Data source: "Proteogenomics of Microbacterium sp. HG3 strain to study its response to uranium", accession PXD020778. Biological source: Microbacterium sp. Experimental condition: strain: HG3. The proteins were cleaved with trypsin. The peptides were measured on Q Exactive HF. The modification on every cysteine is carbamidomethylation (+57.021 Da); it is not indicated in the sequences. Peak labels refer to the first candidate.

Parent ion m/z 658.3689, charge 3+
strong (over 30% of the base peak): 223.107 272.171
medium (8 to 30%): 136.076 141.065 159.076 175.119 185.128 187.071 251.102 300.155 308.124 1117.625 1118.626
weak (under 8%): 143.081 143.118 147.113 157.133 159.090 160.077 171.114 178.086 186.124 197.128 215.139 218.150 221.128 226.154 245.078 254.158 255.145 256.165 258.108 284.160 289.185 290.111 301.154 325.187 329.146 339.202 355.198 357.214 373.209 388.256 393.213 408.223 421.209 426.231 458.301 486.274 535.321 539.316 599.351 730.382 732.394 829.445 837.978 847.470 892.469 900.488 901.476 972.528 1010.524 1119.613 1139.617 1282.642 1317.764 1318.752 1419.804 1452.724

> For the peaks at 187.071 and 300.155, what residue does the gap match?
That is a gap of 113.084, so it matches leucine or isoleucine (L/I) (residue mass 113.084).

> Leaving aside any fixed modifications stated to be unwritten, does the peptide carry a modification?
None.

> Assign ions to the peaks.
y1 (147.113), y2 (218.150), y3 (289.185), y4 (388.256), y5 (535.321), y8 (892.469), y10 (1117.625), b2 (187.071), b3 (300.155), a2 (159.076), internal IAA (256.165), internal AALT (357.214), internal ALTS (373.209), y10 13C (1118.626)

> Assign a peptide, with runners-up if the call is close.
GEIAALTSLPKDELFVAAK (confidence 0.99)
Looks chimeric with: SYGLIDEGKYTFLVDPR, charge 3, m/z 658.34; its peaks: y1 (175.119), b2 (251.102), y2 (272.171), b3 (308.124), b4 (421.209), y5 (599.351), y7 (847.470), y8 (1010.524)